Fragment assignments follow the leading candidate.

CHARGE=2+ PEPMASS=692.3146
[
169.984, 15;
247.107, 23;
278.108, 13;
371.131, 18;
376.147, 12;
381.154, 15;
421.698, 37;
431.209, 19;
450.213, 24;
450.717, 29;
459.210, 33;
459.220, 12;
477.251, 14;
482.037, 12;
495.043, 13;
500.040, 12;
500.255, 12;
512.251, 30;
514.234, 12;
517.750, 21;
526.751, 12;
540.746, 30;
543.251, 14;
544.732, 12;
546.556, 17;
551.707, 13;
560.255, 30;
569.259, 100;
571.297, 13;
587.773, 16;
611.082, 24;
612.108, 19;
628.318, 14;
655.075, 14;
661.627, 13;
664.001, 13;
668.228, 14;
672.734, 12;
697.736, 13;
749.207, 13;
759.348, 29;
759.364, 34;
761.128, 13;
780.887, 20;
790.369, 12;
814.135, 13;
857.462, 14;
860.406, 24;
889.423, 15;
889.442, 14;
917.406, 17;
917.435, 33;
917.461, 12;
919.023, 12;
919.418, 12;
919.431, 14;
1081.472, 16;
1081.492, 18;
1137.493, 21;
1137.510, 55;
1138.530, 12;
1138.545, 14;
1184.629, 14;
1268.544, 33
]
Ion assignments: 569.259: b12^2 | 1137.510: b12 | 421.698: b9-H2O^2 | 759.364: b8 | 917.435: b10 | 1268.544: b13 | 560.255: b12-H2O^2 | 540.746: b11^2 | 860.406: b9 | 450.213: b10-H2O^2 | 247.107: y2 | 628.318: b7 | 571.297: b6 | 459.220: b10^2 | 500.255: b5
Leading candidate: RGASQAGMTGYGMP [99%]
Mods: none
Molecular formula: C56H90N18O19S2
Monoisotopic mass: 1382.6071 Da
Intensity explained: 38%
Bond coverage: 9 of 13
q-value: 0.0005
Source protein: Transgelin-2 (Tagln2, Q9WVA4)
Location: 182-195
Protein's organism: Mus musculus

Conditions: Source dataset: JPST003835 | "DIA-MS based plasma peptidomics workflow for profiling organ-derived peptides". The sample under study is from Mus musculus. The study builds a DIA-MS peptidomics workflow for mouse plasma, using organ-derived peptides to make empirical spectral libraries. Peptide extracts from plasma and eleven organs were acquired by DDA and DIA, used to build libraries, and then applied to plasma DIA data. Sample conditions: material: pancreas; extract: endogenous peptide extract. Protease digestion: not performed. These spectra were measured on timsTOF HT.